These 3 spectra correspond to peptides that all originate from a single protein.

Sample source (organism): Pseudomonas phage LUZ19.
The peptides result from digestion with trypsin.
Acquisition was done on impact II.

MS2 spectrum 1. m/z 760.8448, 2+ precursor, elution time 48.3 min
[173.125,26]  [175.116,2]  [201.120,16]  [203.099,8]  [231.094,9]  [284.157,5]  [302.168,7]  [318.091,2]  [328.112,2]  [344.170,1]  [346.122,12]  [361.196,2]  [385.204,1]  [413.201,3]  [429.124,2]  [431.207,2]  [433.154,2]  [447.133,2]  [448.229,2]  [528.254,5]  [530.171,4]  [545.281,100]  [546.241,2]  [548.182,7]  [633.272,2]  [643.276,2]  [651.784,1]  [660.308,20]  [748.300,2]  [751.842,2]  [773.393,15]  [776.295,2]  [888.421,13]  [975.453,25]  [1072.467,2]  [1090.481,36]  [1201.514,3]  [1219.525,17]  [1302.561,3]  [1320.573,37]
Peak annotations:
y1 +R	175.12
y2 +W	361.20
y3 +S	448.23
y4 +P	545.28
y5 +D	660.31
y6 +I	773.39
y7 +D	888.42
y8 +S	975.45
y9 +D	1090.48
y10 +E	1219.53
y11 +T	1320.57
b2 +TV	201.12
b3 +T	302.17
b4 +E	431.21
b5 +D	546.24
b6 +S	633.27
b7 +D	748.30
y2-NH3	344.17
y4-NH3	528.25
y5-NH3	643.28
y9-H2O	1072.47
y10-H2O	1201.51
y11-H2O	1302.56
y11-H2O(2+)	651.78
b3-H2O	284.16
b4-H2O	413.20
parent-H2O(2+)	751.84
int. DSD	318.09
int. TED-H2O	328.11
int. TED	346.12
int. TEDS	433.15
int. EDSD	447.13
Top candidate: TVTEDSDIDPSWR (near certain, 99%)

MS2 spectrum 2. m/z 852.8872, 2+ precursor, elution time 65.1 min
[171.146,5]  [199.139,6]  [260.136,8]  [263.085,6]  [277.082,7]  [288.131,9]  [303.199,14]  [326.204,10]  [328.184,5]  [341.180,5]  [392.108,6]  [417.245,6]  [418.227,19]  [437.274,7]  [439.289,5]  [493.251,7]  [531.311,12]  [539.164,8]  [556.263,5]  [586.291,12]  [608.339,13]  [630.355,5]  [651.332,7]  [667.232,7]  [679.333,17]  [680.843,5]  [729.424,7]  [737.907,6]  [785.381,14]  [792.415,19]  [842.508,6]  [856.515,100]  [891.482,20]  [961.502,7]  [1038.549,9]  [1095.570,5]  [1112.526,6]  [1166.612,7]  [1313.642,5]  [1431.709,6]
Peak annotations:
y2 +DE	263.09
y4 +M(+15.99)E	539.16
b5	493.25
b6 +W	679.33
b7 +I	792.42
b8 +V	891.48
b9 +F	1038.55
b10 +G	1095.57
b11 +A	1166.61
b12 +M(+15.99)	1313.64
a6	651.33
int. M(+15.99)ED	392.11
Top candidate: LGANHWIVFGAM(+15.99)EDE (near certain, 99%)

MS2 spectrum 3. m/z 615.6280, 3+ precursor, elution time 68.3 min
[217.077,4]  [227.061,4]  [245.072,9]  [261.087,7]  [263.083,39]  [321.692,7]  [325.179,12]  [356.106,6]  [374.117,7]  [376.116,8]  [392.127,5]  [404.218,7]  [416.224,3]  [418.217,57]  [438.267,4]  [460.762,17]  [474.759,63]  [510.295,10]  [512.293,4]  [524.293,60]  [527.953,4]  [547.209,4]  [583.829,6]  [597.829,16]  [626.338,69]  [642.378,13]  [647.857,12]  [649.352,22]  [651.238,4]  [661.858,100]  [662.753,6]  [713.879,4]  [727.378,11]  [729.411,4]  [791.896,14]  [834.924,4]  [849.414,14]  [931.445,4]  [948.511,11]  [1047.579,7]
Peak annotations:
y2 +DE	263.08
y3 +E	392.13
b5	512.29
b6 +H	649.35
b6(2+)	325.18
b7(2+) +W	418.22
b8 +I	948.51
b8(2+)	474.76
b9 +V	1047.58
b9(2+)	524.29
b10(2+) +F	597.83
b11(2+) +G	626.34
b12(2+) +A	661.86
b13(2+) +M	727.38
b14(2+) +E	791.90
b15(2+) +D	849.41
y2-H2O	245.07
y3-H2O	374.12
int. ME	261.09
int. MED	376.12
Top candidate: RLGANHWIVFGAMEDE (near certain, 99%)

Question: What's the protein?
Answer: Phage particle protein (gp38, A9J7C7).

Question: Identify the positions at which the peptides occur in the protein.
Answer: TVTEDSDIDPSWR (151-163), RLGANHWIVFGAMEDE (236-251), LGANHWIVFGAMEDE (237-251).

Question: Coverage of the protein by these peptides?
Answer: Coverage 12% (29/251 residues).